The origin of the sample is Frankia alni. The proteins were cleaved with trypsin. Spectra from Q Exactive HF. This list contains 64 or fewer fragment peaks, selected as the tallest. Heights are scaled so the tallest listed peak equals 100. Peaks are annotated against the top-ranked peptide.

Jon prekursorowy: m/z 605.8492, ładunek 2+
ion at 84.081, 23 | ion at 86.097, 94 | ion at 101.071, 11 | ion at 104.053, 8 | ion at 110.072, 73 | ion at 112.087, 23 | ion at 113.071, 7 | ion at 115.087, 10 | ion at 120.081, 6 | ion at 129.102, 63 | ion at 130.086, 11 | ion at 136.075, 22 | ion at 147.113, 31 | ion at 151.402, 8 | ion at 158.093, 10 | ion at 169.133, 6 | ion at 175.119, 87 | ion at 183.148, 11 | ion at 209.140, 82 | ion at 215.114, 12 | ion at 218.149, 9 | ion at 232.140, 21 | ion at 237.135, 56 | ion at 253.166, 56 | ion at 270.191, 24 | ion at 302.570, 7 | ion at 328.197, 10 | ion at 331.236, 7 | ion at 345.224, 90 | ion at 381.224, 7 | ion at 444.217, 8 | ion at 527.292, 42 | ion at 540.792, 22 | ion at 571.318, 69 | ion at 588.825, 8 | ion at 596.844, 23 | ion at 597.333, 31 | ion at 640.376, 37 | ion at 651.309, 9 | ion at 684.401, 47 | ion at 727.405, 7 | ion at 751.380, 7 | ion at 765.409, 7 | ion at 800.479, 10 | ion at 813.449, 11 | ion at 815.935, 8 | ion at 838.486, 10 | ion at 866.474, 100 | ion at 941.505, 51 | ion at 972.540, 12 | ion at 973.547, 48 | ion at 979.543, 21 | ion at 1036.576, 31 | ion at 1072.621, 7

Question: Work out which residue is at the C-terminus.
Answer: It is arginine (R).

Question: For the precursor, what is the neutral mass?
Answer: 1209.684 Da, the result of (m/z minus 1.00728) times 2.

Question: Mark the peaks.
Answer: y1 at 175.119, y2 at 232.140, y3 at 345.224, y5 at 571.318, y6 at 684.401, y7 at 813.449, y8 at 941.505, b2 at 270.191, b4 at 527.292, b5 at 640.376, b7 at 866.474, b9 at 1036.576, y1-17 at 158.093, y2-17 at 215.114, y3-17 at 328.197, y9-17^2 at 540.792, b2-17 at 253.166, b3-17 at 381.224, prec-18^2 at 596.844, prec-17^2 at 597.333, immonium L/I at 86.097, immonium Q at 101.071, immonium R-17 at 112.087

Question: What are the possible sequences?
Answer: LRQELPEIGR
Certainty: 0.99